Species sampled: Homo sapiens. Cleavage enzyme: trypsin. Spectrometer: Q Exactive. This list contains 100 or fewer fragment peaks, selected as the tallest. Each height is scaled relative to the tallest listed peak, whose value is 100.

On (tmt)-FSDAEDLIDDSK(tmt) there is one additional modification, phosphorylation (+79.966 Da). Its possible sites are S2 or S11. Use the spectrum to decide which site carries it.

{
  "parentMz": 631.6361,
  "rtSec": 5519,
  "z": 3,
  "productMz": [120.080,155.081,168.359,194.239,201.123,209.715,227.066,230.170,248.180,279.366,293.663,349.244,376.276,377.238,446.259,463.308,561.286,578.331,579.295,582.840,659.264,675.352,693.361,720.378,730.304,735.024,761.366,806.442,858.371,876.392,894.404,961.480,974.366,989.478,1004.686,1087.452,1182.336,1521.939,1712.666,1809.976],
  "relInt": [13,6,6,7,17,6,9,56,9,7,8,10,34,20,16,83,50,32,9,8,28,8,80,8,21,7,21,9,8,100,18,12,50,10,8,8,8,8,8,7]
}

Checked against y2 at 463.308, y4 at 693.361 and b6 at 974.366: S2 fits, no fit for S11. The site turns out to be S2: (tmt)-FS(ph)DAEDLIDDSK(tmt).

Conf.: confident, 99%
Peaks accounted for:
120.08 → immonium F
230.17 → intact tag
349.24 → a1
376.28 → y1
377.24 → b1
446.26 → b2-H3PO4
463.31 → y2
561.29 → b3-H3PO4
578.33 → y3
659.26 → b3
675.35 → y4-H2O
693.36 → y4
730.30 → b4
761.37 → b5-H3PO4
806.44 → y5
876.39 → b6-H3PO4
974.37 → b6
989.48 → b7-H3PO4
1087.45 → b7